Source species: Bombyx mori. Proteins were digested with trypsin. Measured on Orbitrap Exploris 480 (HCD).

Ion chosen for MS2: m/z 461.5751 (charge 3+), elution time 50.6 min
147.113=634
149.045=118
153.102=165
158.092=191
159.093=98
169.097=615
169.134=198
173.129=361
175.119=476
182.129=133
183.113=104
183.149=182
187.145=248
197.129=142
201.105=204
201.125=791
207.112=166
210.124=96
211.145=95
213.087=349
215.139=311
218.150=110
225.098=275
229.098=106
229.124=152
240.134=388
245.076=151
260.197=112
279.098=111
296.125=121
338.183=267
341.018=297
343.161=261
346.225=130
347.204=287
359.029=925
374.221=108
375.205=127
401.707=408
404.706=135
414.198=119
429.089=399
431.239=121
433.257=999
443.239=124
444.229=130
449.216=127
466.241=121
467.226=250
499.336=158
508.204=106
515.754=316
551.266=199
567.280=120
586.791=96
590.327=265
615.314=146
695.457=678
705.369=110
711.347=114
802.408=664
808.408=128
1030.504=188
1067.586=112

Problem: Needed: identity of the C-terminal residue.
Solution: R = arginine.

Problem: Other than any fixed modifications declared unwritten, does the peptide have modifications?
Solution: Yes. Modification entry: deamidation on N10.

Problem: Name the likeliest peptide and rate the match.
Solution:
#1 LPAAPMPDKN[Deamidated]ATR (99%)

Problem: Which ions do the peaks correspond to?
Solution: 158.09 y(1)-NH3, 175.12 y(1), 183.15 a(2), 211.15 b(2), 240.13 int PAA, 347.20 y(3), 401.71 y(7) 2+, 467.23 y(8) 2+, 515.75 y(9) 2+, 586.79 y(11) 2+, 590.33 y(5), 802.41 y(7), 1030.50 y(9)

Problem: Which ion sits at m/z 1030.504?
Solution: That's y(9) at m/z 1030.504, in other words the last 9 residues (PMPDKNATR), charge 1+.